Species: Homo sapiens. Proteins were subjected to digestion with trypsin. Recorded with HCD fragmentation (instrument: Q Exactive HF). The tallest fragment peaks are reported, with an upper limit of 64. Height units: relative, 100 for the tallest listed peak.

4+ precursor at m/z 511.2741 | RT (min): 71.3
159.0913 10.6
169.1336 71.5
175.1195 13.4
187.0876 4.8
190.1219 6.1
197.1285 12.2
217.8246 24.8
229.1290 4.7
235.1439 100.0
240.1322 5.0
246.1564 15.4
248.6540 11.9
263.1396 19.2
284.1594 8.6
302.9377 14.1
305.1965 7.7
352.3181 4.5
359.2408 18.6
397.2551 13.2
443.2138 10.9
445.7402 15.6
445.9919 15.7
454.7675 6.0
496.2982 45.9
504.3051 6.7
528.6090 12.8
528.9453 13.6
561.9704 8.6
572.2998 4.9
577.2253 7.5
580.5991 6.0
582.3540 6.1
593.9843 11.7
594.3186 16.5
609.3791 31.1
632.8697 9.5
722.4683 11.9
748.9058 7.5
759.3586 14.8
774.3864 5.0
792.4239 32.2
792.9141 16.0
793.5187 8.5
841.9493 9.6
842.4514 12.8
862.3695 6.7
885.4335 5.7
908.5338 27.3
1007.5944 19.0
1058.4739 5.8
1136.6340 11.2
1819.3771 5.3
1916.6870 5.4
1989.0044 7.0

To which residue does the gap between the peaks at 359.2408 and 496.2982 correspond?
Spacing 137.0574 -> histidine (H), residue mass 137.0589.

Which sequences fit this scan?
1. YVPVSCEKEVDALLHLAR, probability 0.99

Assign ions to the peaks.
a2	235.1439
VP-CO internal	169.1336
y4	496.2982
y14++	792.4239
y5	609.3791
y8	908.5338
b2	263.1396
y9	1007.5944
y3	359.2408
y16+++ iso1	594.3186
y16++++ iso1	445.9919
y16++++	445.7402
y2	246.1564
y14+++ iso1	528.9453
y1	175.1195
y7++	397.2551
y15++ iso1	842.4514
y14+++	528.6090
VP internal	197.1285
y6	722.4683
y4++	248.6540
y16+++	593.9843
y10	1136.6340
y15++	841.9493
y11++	632.8697
PVS internal	284.1594
y7	793.5187
y5++	305.1965
y13++	748.9058
y9++	504.3051
y8++	454.7675
y2-NH3	229.1290